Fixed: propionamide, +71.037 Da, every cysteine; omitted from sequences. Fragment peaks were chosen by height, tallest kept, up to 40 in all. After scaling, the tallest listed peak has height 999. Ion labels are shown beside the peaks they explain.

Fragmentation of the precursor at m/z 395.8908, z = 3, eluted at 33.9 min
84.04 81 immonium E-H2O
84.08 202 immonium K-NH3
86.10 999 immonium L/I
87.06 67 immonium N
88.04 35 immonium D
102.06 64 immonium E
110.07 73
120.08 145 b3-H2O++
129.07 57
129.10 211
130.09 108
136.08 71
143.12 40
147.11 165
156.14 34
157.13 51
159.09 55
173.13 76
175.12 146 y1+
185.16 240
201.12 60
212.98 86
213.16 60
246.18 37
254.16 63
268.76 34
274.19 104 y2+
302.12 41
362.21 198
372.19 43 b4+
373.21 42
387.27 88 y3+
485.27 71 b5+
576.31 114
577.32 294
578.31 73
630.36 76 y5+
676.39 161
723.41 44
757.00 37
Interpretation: KAGDLANELVR (0.99)
Molecular formula: C50H88N16O17
Matched intensity: 46%
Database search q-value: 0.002
Stretches of unproven order: K1-D4, N7-E8

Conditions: Source organism: Bos taurus. Recorded for this sample: strain: German Holstein; material: kidney cortex and medulla; medium: total mixed ration, 15% crude protein. The proteins had been digested by trypsin. Analysis was carried out on Q Exactive HF.